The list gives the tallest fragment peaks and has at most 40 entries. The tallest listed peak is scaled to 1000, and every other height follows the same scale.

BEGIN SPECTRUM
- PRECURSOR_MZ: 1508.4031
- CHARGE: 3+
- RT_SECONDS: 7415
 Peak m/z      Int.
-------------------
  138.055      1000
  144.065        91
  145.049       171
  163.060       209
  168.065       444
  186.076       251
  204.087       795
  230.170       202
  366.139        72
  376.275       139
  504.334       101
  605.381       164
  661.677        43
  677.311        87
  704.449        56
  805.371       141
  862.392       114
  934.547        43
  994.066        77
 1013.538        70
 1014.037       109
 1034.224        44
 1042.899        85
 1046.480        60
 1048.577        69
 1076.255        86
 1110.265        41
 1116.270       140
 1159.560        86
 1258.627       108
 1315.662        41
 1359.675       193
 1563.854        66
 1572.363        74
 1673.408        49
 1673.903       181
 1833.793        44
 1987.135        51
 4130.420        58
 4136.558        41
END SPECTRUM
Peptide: none found
Neutral mass: 4522.187 Da

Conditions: The material is from Mus musculus. Experimental condition: material: primary lung fibroblasts; tmt channels: control, hypoosmotic, hyperosmotic, low temperature, high temperature (duplicates) mixed in one run. Digestion protease: trypsin. Acquisition: HCD on Q Exactive.